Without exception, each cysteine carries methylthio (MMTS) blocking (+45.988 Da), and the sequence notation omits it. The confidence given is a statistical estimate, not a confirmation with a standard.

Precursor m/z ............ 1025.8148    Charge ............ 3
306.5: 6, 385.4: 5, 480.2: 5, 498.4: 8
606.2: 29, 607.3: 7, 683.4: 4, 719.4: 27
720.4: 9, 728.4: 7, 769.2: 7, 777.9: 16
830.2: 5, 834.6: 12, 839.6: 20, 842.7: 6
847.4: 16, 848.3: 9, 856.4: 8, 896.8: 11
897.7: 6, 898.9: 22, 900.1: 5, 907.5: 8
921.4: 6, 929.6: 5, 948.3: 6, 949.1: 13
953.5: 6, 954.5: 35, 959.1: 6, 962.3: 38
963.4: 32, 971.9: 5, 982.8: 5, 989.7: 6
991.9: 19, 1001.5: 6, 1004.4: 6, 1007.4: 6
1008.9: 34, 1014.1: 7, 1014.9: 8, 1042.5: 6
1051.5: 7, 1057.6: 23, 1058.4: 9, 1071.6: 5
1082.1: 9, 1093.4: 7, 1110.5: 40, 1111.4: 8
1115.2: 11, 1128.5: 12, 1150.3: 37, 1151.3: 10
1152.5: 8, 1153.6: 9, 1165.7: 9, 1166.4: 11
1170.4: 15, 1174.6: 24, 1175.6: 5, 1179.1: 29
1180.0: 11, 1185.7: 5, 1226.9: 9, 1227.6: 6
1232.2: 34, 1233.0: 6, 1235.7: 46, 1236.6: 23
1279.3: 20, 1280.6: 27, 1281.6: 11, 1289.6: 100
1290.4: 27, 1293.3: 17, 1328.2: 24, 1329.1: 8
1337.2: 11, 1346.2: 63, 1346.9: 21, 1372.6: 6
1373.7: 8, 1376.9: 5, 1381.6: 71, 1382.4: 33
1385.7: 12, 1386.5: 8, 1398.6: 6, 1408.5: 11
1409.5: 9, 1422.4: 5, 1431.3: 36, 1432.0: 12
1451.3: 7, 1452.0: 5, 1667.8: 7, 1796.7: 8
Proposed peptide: TLVALDDQGEQLDRIEEGMDQINADMR [0.99]
Elemental formula: C125H207N37O49S2; Precursor error: -1.9 ppm; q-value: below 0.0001; Protein: Synaptosomal-associated protein (BEMITA_LOCUS7052, A0A9P0AA49); Position in protein: 55-81; Taxon: Bemisia tabaci; Order taken from the database: T1-L2, N23-A24
Labelled peaks: {"y5": 606.2, "y6": 719.4, "y7": 847.4, "y8": 962.3, "y9": 1093.4, "y10": 1150.3, "y11": 1279.3, "y12": 1408.5, "y14++": 839.6, "y15++": 896.8, "y16++": 953.5, "y18++": 1082.1, "y19++": 1110.5, "y20++": 1174.6, "y21++": 1232.2, "y22++": 1289.6, "y23++": 1346.2, "y24++": 1381.6, "y25++": 1431.3, "b4": 385.4, "b5": 498.4, "b7": 728.4, "b8": 856.4, "b10": 1042.5, "b13": 1398.6, "b14++": 777.9, "b15": 1667.8, "b15++": 834.6, "b16": 1796.7, "b16++": 898.9, "b18++": 991.9, "b19++": 1057.6, "b20++": 1115.2, "b21++": 1179.1, "b22++": 1235.7, "b24++": 1328.2, "b25++": 1385.7, "b26++": 1451.3, "y20-H2O++": 1165.7, "y22-H2O++": 1280.6, "y23-H2O++": 1337.2, "y24-H2O++": 1372.6, "b5-H2O": 480.2, "b11-NH3": 1153.6, "y25+++ or b17-H2O++": 954.5, "y5 isotope": 607.3, "y6 isotope": 720.4, "y7 isotope": 848.3, "y10 isotope": 1151.3, "y12 isotope": 1409.5}

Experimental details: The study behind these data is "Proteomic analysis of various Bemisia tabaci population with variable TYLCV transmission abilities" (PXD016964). Sample organism: Bemisia tabaci. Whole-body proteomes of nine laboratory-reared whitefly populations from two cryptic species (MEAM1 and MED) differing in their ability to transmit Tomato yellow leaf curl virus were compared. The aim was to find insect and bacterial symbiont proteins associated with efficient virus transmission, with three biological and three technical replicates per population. The sample: material: whole adult insects; medium: cotton seedlings. The digestion used trypsin. Spectra from LTQ Orbitrap Velos. Fragment tolerance: 0.5 m/z.